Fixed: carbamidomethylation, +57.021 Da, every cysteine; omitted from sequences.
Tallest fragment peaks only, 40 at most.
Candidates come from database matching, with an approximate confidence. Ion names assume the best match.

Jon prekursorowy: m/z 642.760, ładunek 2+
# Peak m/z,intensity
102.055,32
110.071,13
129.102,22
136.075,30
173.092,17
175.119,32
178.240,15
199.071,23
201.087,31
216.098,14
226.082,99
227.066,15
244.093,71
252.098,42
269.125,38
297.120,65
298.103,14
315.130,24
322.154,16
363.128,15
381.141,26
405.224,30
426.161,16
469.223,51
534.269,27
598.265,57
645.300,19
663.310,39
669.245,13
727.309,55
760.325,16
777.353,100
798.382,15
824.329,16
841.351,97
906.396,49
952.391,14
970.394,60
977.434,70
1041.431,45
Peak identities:
* 175.119 = y1 +R
* 322.154 = y2 +M(ox)
* 469.223 = y3 +F
* 598.265 = y4 +E
* 727.309 = y5 +E
* 841.351 = y6 +N
* 970.394 = y7 +E
* 1041.431 = y8 +A
* 244.093 = b2 +EN
* 315.130 = b3 +A
* 405.224 = y3-CH4SO
* 534.269 = y4-CH4SO
* 663.310 = y5-CH4SO
* 777.353 = y6-CH4SO
* 824.329 = y6-NH3
* 906.396 = y7-CH4SO
* 952.391 = y7-H2O
* 977.434 = y8-CH4SO
* 226.082 = b2-H2O
* 227.066 = b2-NH3
* 297.120 = b3-H2O
* 298.103 = b3-NH3
* 426.161 = b4-H2O
* 669.245 = b6-H2O
* 102.055 = a1
* 216.098 = a2
* 173.092 = int AE-CO
* 201.087 = int AE
Call: ENAENEEFM(ox)R
Estimated probability: 99%
Modifications: oxidation on M9
Molecular formula: C51H77N15O22S
Share of listed intensity explained: 81%
Observed mass: 1283.505 Da
Order taken from the database: E1-N2

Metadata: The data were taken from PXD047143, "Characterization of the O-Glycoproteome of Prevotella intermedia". Organism(s): Prevotella intermedia ATCC 25611 = DSM 20706. Conditions of this sample: strain: ATCC 25611. The peptides result from digestion with trypsin. The mass spectrometer used was Orbitrap Fusion Lumos, with HCD as the fragmentation method.